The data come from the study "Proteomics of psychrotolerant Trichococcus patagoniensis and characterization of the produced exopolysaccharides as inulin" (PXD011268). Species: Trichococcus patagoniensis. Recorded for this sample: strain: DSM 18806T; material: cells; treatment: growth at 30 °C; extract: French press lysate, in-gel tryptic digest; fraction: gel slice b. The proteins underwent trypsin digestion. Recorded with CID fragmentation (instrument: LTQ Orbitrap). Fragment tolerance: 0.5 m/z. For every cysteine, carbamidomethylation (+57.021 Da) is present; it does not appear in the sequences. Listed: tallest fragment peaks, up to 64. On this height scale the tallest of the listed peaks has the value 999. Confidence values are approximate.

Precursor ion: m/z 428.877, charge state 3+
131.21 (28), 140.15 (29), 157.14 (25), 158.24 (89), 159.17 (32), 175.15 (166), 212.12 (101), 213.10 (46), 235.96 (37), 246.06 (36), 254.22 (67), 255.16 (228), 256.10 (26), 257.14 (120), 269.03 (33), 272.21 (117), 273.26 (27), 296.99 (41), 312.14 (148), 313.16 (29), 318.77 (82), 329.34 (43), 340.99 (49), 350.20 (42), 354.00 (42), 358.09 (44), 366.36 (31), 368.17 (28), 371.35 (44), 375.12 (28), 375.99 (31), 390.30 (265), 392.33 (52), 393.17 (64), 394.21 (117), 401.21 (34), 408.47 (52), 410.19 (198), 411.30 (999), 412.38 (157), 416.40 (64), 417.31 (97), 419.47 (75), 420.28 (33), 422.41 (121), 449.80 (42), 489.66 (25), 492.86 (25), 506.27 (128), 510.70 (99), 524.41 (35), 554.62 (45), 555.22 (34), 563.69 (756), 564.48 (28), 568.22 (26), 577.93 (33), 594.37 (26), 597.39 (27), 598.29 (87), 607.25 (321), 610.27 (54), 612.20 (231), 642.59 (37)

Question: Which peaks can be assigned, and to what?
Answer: y1 (175.15), a3 (246.06), y8²⁺ or b5-H2O (506.27), y9²⁺ (563.69), y10²⁺ (607.25)

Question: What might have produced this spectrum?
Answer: ASDIHLDQTER [near certain]